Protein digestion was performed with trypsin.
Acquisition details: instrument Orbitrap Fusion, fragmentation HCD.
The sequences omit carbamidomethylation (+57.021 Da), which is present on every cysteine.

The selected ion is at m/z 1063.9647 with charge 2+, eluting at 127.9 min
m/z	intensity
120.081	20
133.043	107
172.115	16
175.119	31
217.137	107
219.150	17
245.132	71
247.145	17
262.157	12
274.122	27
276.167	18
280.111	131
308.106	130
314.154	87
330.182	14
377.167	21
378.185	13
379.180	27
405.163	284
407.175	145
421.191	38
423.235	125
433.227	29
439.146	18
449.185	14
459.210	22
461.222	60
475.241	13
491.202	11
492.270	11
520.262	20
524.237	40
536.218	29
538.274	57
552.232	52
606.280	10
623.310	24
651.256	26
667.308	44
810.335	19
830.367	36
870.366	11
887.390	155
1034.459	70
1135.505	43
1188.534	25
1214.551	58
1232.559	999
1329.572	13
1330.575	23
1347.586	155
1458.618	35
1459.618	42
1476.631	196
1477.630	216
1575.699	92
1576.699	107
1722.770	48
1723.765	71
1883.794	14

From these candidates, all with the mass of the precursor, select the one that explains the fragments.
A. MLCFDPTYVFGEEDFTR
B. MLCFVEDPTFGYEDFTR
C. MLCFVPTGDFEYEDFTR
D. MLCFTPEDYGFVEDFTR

Which one? B, MLCFVEDPTFGYEDFTR.

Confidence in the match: very strong, 99%
Peak assignments: 175.119 is y1; 276.167 is y2; 423.235 is y3; 667.308 is y5; 830.367 is y6; 887.390 is y7; 1034.459 is y8; 1135.505 is y9; 1232.559 is y10; 1347.586 is y11; 1476.631 is y12; 1575.699 is y13; 1722.770 is y14; 245.132 is b2; 405.163 is b3; 552.232 is b4; 870.366 is y7-NH3; 1214.551 is y10-H2O; 1329.572 is y11-H2O; 1458.618 is y12-H2O; 217.137 is a2; 377.167 is a3; 524.237 is a4; 219.150 is int FV-CO; 247.145 is int FV; 274.122 is int LC; 280.111 is int CF-CO; 308.106 is int CF; 407.175 is int CFV; 421.191 is int LCF; 520.262 is int LCFV; 536.218 is int CFVE; 120.081 is Imm-F; 133.043 is Imm-C(cam); 1459.618 is y12-H2O M+1; 1477.630 is y12 M+1; 1576.699 is y13 M+1; 1723.765 is y14 M+1